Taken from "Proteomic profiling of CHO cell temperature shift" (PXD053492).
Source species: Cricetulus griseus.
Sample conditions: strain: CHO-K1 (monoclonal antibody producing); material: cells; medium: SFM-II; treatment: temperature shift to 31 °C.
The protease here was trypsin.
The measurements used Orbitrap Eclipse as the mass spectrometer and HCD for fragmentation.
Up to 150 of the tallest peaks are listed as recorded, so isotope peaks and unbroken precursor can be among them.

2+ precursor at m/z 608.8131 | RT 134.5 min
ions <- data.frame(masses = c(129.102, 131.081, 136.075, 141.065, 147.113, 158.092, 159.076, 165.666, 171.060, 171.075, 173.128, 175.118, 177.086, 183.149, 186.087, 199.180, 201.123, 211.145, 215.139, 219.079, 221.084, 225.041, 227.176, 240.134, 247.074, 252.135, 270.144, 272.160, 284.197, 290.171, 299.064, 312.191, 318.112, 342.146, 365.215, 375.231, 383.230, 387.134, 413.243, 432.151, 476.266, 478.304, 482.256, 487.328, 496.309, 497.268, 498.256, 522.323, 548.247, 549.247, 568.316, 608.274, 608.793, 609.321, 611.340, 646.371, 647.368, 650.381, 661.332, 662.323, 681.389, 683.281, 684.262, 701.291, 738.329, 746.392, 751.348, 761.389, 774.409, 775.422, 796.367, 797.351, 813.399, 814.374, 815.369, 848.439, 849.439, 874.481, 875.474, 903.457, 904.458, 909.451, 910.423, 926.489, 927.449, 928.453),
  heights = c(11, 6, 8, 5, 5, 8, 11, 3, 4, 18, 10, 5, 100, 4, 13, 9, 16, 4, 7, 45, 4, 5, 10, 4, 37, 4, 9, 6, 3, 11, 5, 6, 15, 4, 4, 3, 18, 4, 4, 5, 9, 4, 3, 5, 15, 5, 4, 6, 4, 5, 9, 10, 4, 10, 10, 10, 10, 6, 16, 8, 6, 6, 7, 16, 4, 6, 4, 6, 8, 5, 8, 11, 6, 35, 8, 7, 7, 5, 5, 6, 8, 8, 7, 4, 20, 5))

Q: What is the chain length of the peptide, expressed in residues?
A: A total of 12 residues.

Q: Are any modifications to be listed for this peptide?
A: No, there is none to report.

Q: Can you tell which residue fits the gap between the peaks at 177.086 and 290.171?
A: The two peaks differ by 113.085; this matches leucine or isoleucine (L/I), residue mass 113.084.

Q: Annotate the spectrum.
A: int. AN-CO at 158.09, y2-H2O at 159.08, int. LS-CO at 173.13, y2 at 177.09, int. AN at 186.09, int. LL-CO at 199.18, int. LS at 201.12, a2 at 219.08, int. LL at 227.18, b2 at 247.07, int. PTA-H2O at 252.14, int. PTA at 270.14, y3-H2O at 272.16, y3 at 290.17, b3 at 318.11, int. PTAL at 383.23, b4 at 432.15, int. PTALL at 496.31, b7-H2O at 683.28, b7-NH3 at 684.26, b7 at 701.29, b8-H2O at 796.37, b8-NH3 at 797.35, b8 at 814.37, b9-H2O at 909.45, b9-NH3 at 910.42, b9 at 927.45, b9 13C at 928.45

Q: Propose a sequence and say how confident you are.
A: DMANPTALLLSA
Confidence in the match: confident

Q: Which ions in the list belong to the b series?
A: b2, b3, b4, b7, b8 and b9.

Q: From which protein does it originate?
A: Isocitrate dehydrogenase [NAD] subunit, mitochondrial (Idh3a, A0A8C2M7Q8), residues 316 to 327; the same sequence is also encoded elsewhere (other genes: 2).

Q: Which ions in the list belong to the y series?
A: y2 and y3.